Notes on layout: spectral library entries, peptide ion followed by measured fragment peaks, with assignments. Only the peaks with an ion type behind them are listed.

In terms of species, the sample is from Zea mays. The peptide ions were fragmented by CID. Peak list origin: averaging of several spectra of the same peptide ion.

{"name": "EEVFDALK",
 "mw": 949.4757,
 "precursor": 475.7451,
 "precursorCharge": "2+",
 "peak_list": {"260.19": [15, "y2"],"331.23": [10, "y3"],"334.13": [30, "FDA internal"],"362.17": [20, "VFD internal"],"433.20": [12, "VFDA internal"],"446.25": [34, "y4"],"447.21": [8, "FDAL internal"],"593.32": [100, "y5"],"692.38": [72, "y6"]}}
Confidence in the match: confident

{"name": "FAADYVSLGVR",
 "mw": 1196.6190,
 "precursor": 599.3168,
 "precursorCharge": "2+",
 "peak_list": {"290.15": [8, "b3"],"331.20": [12, "y3"],"405.17": [22, "b4"],"444.29": [11, "y4"],"531.32": [76, "y5"],"540.24": [13, "a5"],"568.23": [11, "b5"],"630.38": [80, "y6"],"793.45": [67, "y7"],"908.47": [58, "y8"],"979.51": [100, "y9"],"1050.55": [23, "y10"],"1051.54": [13, "y10 isotope"]}}
Confidence in the match: confident

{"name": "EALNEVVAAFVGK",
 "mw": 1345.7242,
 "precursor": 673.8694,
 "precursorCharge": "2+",
 "peak_list": {"303.20": [9, "y3"],"314.17": [8, "b3"],"357.17": [10, "LNE internal"],"410.20": [8, "b4-H2O"],"411.18": [9, "b4-NH3"],"428.21": [10, "b4"],"450.26": [18, "y4"],"456.24": [6, "LNEV internal"],"521.30": [22, "y5"],"539.24": [28, "b5-H2O"],"540.23": [15, "b5-NH3"],"557.25": [18, "b5"],"592.34": [57, "y6"],"638.31": [9, "b6-H2O"],"639.30": [10, "b6-NH3"],"656.32": [10, "b6"],"691.40": [100, "y7"],"755.38": [5, "b7"],"790.47": [69, "y8"],"901.50": [6, "y9-H2O"],"919.51": [43, "y9"],"1016.53": [7, "y10-NH3"],"1033.55": [46, "y10"],"1044.52": [8, "b10"],"1146.64": [10, "y11"]}}
Confidence in the match: confident

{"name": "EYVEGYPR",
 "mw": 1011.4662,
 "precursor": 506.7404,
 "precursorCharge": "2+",
 "peak_list": {"255.14": [8, "y2-NH3"],"265.11": [23, "a2"],"272.17": [6, "y2"],"293.11": [8, "b2"],"374.17": [3, "b3-H2O"],"392.17": [2, "b3"],"418.20": [3, "y3-NH3"],"435.23": [7, "y3"],"492.25": [57, "y4"],"560.23": [2, "b5-H2O"],"603.28": [15, "y5-H2O"],"621.29": [100, "y5"],"702.34": [3, "y6-H2O"],"720.36": [75, "y6"],"883.42": [6, "y7"]}}
Confidence in the match: confident